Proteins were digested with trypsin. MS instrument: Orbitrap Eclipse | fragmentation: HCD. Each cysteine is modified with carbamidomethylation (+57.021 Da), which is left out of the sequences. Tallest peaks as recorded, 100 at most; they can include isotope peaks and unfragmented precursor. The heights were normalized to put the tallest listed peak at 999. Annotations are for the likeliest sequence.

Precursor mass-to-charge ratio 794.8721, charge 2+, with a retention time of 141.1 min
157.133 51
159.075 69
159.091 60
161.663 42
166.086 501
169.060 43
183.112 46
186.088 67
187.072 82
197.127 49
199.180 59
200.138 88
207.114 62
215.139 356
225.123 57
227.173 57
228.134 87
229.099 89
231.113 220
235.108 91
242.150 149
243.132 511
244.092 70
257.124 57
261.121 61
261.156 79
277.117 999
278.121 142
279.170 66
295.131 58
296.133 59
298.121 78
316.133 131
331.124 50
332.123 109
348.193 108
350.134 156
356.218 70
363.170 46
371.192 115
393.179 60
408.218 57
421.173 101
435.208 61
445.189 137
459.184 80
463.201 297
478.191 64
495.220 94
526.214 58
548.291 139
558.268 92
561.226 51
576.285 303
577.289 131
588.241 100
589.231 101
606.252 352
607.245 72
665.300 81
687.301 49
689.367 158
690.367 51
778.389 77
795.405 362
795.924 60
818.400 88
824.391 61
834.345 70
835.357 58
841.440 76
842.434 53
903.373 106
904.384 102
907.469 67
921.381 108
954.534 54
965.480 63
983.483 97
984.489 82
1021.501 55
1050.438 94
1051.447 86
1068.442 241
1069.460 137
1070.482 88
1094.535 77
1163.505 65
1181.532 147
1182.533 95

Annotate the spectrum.
166.086 [y1 +F], 295.131 [y2 +E], 408.218 [y3 +L], 983.483 [y8], 235.108 [b2 +FS], 350.134 [b3 +D], 421.173 [b4 +A], 478.191 [b5 +G], 606.252 [b6 +Q], 834.345 [b8 +PM], 921.381 [b9 +S], 1068.442 [b10 +F], 1181.532 [b11 +I], 277.117 [y2-18], 965.480 [y8-18], 1094.535 [y9-17], 332.123 [b3-18], 588.241 [b6-18], 589.231 [b6-17], 903.373 [b9-18], 1050.438 [b10-18], 1163.505 [b11-18], 207.114 [a2], 393.179 [a4], 159.075 [DA-28 internal], 186.088 [GQ internal], 187.072 [DA internal], 215.139 [LE-28 internal], 225.123 [LE-18 internal], 229.099 [PM internal], 243.132 [LE internal], 244.092 [DAG internal], 257.124 [AGQ internal], 298.121 [PMS-18 internal], 316.133 [PMS internal], 331.124 [SDAG internal], 348.193 [SFI internal], 356.218 [ILE internal], 463.201 [PMSF internal], 576.285 [PMSFI internal], 689.367 [PMSFIL internal], 278.121 [y2-18 13C], 577.289 [PMSFI internal 13C], 690.367 [PMSFIL internal 13C], 904.384 [b9-18 13C], 984.489 [y8 13C], 1051.447 [b10-18 13C], 1182.533 [b11 13C]

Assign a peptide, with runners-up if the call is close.
FSDAGQPMSFILEF (prob. 99%)

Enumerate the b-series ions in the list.
b2, b3, b4, b5, b6, b8, b9, b10 and b11.

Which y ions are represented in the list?
y1, y2, y3 and y8.